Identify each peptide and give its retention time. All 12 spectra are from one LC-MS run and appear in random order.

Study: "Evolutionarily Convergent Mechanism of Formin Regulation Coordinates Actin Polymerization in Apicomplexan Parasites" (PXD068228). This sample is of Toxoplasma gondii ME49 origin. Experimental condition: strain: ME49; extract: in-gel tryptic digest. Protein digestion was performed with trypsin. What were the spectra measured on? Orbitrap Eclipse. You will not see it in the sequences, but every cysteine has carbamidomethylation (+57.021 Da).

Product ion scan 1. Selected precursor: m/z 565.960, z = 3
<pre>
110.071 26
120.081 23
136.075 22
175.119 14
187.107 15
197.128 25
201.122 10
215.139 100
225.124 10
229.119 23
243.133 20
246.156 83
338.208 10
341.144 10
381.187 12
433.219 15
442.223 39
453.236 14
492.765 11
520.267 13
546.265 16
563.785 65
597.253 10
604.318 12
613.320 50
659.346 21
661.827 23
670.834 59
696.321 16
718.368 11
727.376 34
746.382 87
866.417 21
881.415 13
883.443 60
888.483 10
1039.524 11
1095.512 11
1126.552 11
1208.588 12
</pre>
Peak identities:
mz,ion
175.119,y1
246.156,y2
546.265,y5
659.346,y6
746.382,y7
883.443,y8
442.223,y8^2+
1039.524,y10
520.267,y10^2+
1126.552,y11
563.785,y11^2+
613.320,y12^2+
670.834,y13^2+
727.376,y14^2+
243.133,b2
866.417,y8-NH3
433.219,y8-H2O^2+
1208.588,y12-NH3
604.318,y12-H2O^2+
661.827,y13-H2O^2+
718.368,y14-H2O^2+
225.124,b2-H2O
338.208,b3-H2O
453.236,b4-H2O
215.139,a2
187.107,internal VS
201.122,internal SI
229.119,internal LD
381.187,internal SGVH
110.071,imm. H
Peptide: ELLDVSGVHSIQGDAR
Est. probability: 99%
Elution time: 59.7 minutes

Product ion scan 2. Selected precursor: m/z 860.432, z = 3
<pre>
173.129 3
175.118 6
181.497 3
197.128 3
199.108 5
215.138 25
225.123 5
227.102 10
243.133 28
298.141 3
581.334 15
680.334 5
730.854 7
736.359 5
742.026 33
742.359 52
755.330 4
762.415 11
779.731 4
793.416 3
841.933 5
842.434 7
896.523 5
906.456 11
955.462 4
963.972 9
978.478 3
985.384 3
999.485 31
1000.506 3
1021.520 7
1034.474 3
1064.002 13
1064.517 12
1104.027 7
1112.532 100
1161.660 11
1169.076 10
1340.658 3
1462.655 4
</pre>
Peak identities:
mz,ion
175.118,y1
762.415,y6
1340.658,y11
841.933,y14^2+
906.456,y15^2+
963.972,y16^2+
999.485,y17^2+
1064.002,y18^2+
1112.532,y19^2+
742.026,y19^3+
1169.076,y20^2+
243.133,b2
955.462,y16-NH3^2+
1104.027,y19-NH3^2+
225.123,b2-H2O
215.138,a2
199.108,internal PE-CO
227.102,internal PE
298.141,internal PEA
742.359,y19^3+ M+1
842.434,y14^2+ M+1
Peptide: EIIPEADESVRPQHSEPLTFER
Est. probability: 99%
Elution time: 64.0 minutes

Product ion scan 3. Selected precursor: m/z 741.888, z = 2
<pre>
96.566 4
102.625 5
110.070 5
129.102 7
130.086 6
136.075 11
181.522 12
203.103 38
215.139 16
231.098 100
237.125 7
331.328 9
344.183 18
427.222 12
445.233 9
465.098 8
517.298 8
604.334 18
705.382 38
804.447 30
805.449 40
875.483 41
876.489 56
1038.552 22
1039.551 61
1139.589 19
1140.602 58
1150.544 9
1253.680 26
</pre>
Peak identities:
mz,ion
517.298,y4
604.334,y5
705.382,y6
804.447,y7
875.483,y8
1038.552,y9
1139.589,y10
231.098,b2
344.183,b3
445.233,b4
129.102,y1-H2O
130.086,y1-NH3
427.222,b4-H2O
203.103,a2
215.139,internal LT
136.075,imm. Y
Peptide: TELTYAVTSEQIK
Est. probability: 99%
Elution time: 57.5 minutes

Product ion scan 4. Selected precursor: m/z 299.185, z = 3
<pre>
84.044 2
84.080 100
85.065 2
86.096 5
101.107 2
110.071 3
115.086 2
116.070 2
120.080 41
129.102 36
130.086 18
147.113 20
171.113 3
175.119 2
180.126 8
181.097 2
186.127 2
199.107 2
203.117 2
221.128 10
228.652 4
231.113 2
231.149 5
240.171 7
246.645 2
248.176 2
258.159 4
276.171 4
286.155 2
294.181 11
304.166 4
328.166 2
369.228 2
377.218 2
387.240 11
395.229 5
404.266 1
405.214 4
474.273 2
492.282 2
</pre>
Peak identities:
mz,ion
147.113,y1
294.181,y2
395.229,y3
492.282,y4
246.645,y4^2+
129.102,b2^2+
404.266,b3
130.086,y1-NH3
276.171,y2-H2O
377.218,y3-H2O
474.273,y4-H2O
240.171,b2-NH3
387.240,b3-NH3
101.107,a1
171.113,internal PT-CO
181.097,internal PT-H2O
199.107,internal PT
84.080,imm. K-NH3
120.080,imm. F
Peptide: KKFPTFK
Est. probability: 99%
Elution time: 15.6 minutes

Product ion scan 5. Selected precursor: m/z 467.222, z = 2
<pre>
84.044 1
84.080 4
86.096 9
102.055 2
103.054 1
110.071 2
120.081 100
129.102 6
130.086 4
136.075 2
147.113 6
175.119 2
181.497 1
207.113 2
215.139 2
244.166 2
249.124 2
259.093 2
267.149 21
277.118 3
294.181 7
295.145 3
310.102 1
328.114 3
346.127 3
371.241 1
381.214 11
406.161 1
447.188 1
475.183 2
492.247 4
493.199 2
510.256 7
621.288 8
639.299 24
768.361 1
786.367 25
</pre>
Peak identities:
mz,ion
147.113,y1
294.181,y2
381.214,y3
510.256,y4
639.299,y5
786.367,y6
295.145,b2
129.102,y1-H2O
130.086,y1-NH3
492.247,y4-H2O
621.288,y5-H2O
768.361,y6-H2O
267.149,a2
249.124,internal FE-CO
259.093,internal EE
277.118,internal FE
328.114,internal EES-H2O
346.127,internal EES
406.161,internal FEE
84.044,imm. E-H2O
84.080,imm. K-NH3
102.055,imm. E
120.081,imm. F
Peptide: FFEESFK
Est. probability: 99%
Elution time: 51.1 minutes

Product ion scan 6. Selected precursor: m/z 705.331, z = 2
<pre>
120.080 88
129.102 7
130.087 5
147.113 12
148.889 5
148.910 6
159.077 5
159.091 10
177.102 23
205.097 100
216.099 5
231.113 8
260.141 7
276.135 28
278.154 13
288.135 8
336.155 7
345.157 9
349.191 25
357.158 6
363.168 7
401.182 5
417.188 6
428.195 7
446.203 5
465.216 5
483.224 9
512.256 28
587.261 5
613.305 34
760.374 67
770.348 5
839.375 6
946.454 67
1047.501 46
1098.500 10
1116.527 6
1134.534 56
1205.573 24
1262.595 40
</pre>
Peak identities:
mz,ion
147.113,y1
278.154,y2
349.191,y3
512.256,y4
613.305,y5
760.374,y6
946.454,y7
1047.501,y8
1134.534,y9
1205.573,y10
1262.595,y11
205.097,b2
276.135,b3
363.168,b4
129.102,y1-H2O
130.087,y1-NH3
465.216,y7-NH3^2+
1116.527,y9-H2O
345.157,b4-H2O
446.203,b5-H2O
177.102,a2
159.077,internal AS
216.099,internal GAS
260.141,internal TW-CO
288.135,internal TW
336.155,internal TYA
483.224,internal FTYA
120.080,imm. F
159.091,imm. W
Peptide: FGASTWFTYAMK
Est. probability: 99%
Elution time: 87.8 minutes

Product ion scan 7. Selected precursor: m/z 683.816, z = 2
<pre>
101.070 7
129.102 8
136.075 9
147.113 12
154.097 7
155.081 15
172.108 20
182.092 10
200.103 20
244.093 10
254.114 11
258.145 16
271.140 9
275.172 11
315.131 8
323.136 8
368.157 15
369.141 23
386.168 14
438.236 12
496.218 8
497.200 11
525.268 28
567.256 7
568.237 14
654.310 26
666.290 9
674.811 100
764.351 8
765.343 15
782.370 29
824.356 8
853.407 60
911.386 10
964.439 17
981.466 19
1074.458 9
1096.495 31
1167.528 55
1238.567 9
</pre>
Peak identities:
mz,ion
147.113,y1
275.172,y2
438.236,y3
525.268,y4
654.310,y5
782.370,y6
853.407,y7
981.466,y8
1096.495,y9
1167.528,y10
1238.567,y11
200.103,b2
271.140,b3
386.168,b4
129.102,y1-H2O
258.145,y2-NH3
765.343,y6-NH3
964.439,y8-NH3
182.092,b2-H2O
254.114,b3-NH3
368.157,b4-H2O
369.141,b4-NH3
496.218,b5-H2O
497.200,b5-NH3
567.256,b6-H2O
568.237,b6-NH3
824.356,b8-H2O
911.386,b9-H2O
1074.458,b10-H2O
101.070,a1
172.108,a2
674.811,precursor-H2O^2+
244.093,internal DQ
315.131,internal ADQ
136.075,imm. Y
Peptide: QAADQAQESYQK
Est. probability: 99%
Elution time: 11.8 minutes

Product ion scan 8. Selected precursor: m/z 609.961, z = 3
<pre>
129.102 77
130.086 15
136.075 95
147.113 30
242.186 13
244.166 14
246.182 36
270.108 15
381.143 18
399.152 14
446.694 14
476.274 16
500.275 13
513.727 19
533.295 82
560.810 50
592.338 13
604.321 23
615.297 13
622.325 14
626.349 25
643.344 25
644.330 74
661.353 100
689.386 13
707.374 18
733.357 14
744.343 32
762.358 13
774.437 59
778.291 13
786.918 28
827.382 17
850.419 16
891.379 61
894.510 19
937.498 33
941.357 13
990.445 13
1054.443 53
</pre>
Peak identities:
mz,ion
147.113,y1
246.182,y2
476.274,y4
533.295,y5
661.353,y6
774.437,y7
937.498,y8
242.186,b2
500.275,b4
615.297,b5
744.343,b6
891.379,b7
1054.443,b8
129.102,y1-H2O
130.086,y1-NH3
643.344,y6-H2O
644.330,y6-NH3
827.382,b7-CH4SO
990.445,b8-CH4SO
136.075,imm. Y
Peptide: IKEEDEM[Oxidation]YLQGTEVK
Est. probability: 99%
Elution time: 38.6 minutes

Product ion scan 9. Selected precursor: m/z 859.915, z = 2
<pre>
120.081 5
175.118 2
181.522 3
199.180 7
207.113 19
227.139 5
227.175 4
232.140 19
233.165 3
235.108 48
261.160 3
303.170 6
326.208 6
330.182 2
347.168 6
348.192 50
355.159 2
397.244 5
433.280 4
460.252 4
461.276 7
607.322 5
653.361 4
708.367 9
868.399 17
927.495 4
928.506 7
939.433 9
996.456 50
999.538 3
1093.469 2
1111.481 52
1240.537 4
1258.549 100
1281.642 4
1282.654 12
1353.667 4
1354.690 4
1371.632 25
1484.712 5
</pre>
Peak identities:
mz,ion
175.118,y1
232.140,y2
347.168,y3
460.252,y4
607.322,y5
708.367,y6
868.399,y7
939.433,y8
996.456,y9
1111.481,y10
1258.549,y11
1371.632,y12
1484.712,y13
235.108,b2
348.192,b3
461.276,b4
1093.469,y10-H2O
1240.537,y11-H2O
330.182,b3-H2O
207.113,a2
433.280,a4
199.180,internal LI-CO
227.175,internal LI
233.165,internal FL-CO
261.160,internal FL
120.081,imm. F
Peptide: SFLIFDGACTFLDGR
Est. probability: 99%
Elution time: 110.0 minutes

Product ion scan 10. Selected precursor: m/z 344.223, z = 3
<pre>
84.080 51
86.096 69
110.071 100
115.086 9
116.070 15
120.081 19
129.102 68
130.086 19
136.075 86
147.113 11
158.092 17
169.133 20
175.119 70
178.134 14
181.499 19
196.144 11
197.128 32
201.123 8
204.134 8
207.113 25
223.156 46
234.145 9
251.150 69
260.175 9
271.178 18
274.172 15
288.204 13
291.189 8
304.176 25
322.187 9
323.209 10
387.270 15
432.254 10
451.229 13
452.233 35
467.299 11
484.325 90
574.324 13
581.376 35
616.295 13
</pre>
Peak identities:
mz,ion
175.119,y1
288.204,y2
387.270,y3
484.325,y4
581.376,y5
291.189,y5^2+
251.150,b2
322.187,b3
274.172,b5^2+
158.092,y1-NH3
271.178,y2-NH3
467.299,y4-NH3
304.176,b3-H2O
223.156,a2
169.133,internal PV-CO
197.128,internal PV
323.209,internal KPP
84.080,imm. K-NH3
86.096,imm. L/I
110.071,imm. H
Peptide: HLAKPPVLR
Est. probability: 99%
Elution time: 17.8 minutes

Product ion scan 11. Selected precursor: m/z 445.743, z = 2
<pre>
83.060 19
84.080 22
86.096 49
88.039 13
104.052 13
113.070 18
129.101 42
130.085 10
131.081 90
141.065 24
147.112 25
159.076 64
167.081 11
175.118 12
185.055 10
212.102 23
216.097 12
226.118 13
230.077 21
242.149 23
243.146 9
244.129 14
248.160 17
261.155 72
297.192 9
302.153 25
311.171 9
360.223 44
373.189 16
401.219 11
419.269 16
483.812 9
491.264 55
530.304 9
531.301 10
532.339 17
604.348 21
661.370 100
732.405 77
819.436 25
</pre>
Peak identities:
mz,ion
147.112,y1
261.155,y2
360.223,y3
491.264,y4
604.348,y5
661.370,y6
732.405,y7
819.436,y8
159.076,b2
129.101,y1-H2O
130.085,y1-NH3
243.146,y2-H2O
244.129,y2-NH3
401.219,y8-H2O^2+
141.065,b2-H2O
212.102,b3-H2O
131.081,a2
216.097,internal SAG
242.149,internal AGL
302.153,internal GLM
373.189,internal AGLM
84.080,imm. K-NH3
86.096,imm. L/I
104.052,imm. M
Peptide: ASAGLMVNK
Est. probability: 99%
Elution time: 19.3 minutes

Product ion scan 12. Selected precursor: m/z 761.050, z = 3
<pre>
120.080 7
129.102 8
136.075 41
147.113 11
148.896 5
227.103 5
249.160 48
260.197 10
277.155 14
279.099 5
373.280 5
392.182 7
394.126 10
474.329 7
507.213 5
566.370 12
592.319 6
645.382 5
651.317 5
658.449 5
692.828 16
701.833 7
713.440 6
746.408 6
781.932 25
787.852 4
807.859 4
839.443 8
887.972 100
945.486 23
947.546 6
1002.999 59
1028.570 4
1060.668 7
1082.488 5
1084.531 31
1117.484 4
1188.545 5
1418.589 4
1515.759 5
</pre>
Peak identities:
mz,ion
147.113,y1
260.197,y2
373.280,y3
474.329,y4
658.449,y6
645.382,y11^2+
746.408,y13^2+
781.932,y14^2+
839.443,y15^2+
887.972,y16^2+
945.486,y17^2+
1002.999,y18^2+
1084.531,y19^2+
277.155,b2
392.182,b3
507.213,b4
129.102,y1-H2O
249.160,a2
279.099,internal YD
394.126,internal YDD
120.080,imm. F
136.075,imm. Y
Peptide: IYDDPDASDNDRFVALTLLK
Est. probability: 99%
Elution time: 88.5 minutes